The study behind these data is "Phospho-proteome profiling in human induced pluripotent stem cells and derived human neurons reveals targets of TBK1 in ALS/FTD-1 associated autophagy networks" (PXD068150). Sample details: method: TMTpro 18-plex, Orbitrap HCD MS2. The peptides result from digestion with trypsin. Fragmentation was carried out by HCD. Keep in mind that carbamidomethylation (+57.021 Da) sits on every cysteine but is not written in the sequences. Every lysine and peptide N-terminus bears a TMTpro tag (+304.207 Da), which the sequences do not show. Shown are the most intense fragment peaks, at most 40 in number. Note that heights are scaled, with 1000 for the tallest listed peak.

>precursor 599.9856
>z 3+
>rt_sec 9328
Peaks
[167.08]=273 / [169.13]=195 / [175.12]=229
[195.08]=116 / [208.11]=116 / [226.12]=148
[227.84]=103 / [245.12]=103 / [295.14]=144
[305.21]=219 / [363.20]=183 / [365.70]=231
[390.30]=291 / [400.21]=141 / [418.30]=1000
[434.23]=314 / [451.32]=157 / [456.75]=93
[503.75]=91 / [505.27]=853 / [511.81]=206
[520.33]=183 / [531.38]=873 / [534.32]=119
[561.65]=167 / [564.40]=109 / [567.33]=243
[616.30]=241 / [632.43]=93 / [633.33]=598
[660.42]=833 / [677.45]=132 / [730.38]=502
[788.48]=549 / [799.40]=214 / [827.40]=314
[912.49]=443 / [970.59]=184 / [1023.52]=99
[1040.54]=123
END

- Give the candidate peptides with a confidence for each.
  IIEQLS(ph)PQAATSR - 99%

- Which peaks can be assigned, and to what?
  175.12 -> y1, 226.12 -> internal PQ, 245.12 -> y2-NH3, 305.21 -> intact tag, 363.20 -> y3, 365.70 -> y7 2+, 390.30 -> a1, 400.21 -> y8-H3PO4 2+, 418.30 -> b1, 434.23 -> y4, 456.75 -> y9-H3PO4 2+, 505.27 -> y5, 531.38 -> b2, 567.33 -> precursor-H3PO4 3+, 616.30 -> y6-NH3, 632.43 -> a3, 633.33 -> y6, 660.42 -> b3, 730.38 -> y7, 788.48 -> b4, 799.40 -> y8-H3PO4, 912.49 -> y9-H3PO4, 970.59 -> b6-H3PO4, 1040.54 -> y10-H3PO4

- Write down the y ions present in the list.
  y1, y3, y4, y5, y6 and y7.

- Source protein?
  DNA excision repair protein ERCC-6 (ERCC6, Q03468), residues 153 to 165.

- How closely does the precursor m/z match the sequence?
  The calculated value is m/z 599.9859, and the resulting error is -0.5 ppm.

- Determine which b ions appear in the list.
  b1, b2, b3 and b4.